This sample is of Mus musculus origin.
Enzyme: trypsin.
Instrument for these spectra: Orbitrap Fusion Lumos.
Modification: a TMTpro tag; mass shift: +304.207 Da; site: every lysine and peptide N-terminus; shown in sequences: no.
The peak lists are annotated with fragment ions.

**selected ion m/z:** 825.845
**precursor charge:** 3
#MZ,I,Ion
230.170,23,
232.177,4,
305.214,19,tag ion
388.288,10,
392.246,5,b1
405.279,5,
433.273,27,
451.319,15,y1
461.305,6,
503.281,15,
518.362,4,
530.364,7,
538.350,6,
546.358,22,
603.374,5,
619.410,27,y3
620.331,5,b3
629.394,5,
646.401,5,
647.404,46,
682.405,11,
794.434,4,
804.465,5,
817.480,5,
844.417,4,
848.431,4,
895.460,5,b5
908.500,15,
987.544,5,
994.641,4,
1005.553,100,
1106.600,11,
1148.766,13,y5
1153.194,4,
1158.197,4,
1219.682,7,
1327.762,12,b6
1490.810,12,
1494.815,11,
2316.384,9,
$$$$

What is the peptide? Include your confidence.
SNNFQKPKPAK (0.99)

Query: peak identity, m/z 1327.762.
It is b6 at m/z 1327.762: the first 6 residues (SNNFQK), charge 1+.

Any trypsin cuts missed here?
The peptide contains none.

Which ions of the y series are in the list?
y1, y3 and y5.